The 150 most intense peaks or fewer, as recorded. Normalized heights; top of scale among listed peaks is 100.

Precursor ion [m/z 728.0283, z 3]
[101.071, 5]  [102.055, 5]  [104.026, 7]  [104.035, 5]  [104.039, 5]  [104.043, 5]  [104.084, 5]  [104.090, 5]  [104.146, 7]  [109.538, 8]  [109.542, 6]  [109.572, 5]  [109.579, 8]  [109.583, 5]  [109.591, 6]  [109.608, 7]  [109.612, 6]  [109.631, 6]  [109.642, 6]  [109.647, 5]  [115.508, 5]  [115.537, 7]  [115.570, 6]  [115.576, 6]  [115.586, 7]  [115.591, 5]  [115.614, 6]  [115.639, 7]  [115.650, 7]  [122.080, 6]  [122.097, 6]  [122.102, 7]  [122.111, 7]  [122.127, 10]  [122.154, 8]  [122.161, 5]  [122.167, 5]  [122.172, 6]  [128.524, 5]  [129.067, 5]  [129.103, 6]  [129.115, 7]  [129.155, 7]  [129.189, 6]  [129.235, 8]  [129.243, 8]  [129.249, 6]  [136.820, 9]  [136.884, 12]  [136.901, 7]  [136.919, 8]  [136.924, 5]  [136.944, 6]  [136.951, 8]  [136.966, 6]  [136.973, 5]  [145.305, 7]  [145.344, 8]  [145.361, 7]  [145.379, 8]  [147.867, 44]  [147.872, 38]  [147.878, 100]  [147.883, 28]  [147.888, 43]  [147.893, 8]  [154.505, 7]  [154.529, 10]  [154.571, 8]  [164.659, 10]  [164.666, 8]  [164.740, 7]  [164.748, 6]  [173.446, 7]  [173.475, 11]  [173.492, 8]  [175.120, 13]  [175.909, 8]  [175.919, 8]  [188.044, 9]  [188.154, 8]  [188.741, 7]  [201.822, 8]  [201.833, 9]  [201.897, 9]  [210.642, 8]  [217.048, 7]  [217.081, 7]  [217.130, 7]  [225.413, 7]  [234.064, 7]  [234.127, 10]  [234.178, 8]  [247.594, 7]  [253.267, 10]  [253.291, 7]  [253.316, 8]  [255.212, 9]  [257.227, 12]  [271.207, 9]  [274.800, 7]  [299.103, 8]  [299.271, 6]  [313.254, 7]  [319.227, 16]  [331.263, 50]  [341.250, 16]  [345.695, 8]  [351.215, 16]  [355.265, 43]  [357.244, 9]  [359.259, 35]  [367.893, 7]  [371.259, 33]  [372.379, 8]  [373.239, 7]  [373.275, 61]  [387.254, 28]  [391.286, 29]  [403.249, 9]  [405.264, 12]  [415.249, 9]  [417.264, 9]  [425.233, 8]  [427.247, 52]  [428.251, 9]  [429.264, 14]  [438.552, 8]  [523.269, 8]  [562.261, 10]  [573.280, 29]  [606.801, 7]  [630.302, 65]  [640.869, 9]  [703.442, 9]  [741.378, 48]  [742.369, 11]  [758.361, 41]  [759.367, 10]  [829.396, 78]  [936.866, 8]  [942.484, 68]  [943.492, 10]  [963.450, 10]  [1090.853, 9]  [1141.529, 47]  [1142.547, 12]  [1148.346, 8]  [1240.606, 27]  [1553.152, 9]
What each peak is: 175.12 is y1; 573.28 is y4; 630.30 is y5; 758.36 is y6; 829.40 is y7; 942.48 is y8; 523.27 is b5; 741.38 is b7; 1141.53 is b11; 1240.61 is b12; 562.26 is b11-H2O++; 101.07 is Q immonium; 102.06 is E immonium; 129.12 is R immonium; 759.37 is y6 isotope; 943.49 is y8 isotope
Ranked matches:
* GGLH(+57.02)TFAPSSEVIAQGPWDR, 25%
* (+57.02)-GGLHTFAPSSEVIAQGPWDR, 5%
* other, 70%
The peaks do not settle the modification site.

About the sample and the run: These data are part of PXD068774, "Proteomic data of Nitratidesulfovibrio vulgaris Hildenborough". The specimen is from Nitratidesulfovibrio vulgaris str. Hildenborough. The sample: strain: Hildenborough DSM 644; material: whole cell pellet; treatment: no sulfamethoxazole; dose: 0 µM; medium: hydrogen, acetate, sulfate; time: day 31, late stationary phase; extract: tryptic digest of crude extract. The protease used was trypsin. For these measurements the instrument was Orbitrap Fusion and fragmentation was done by HCD.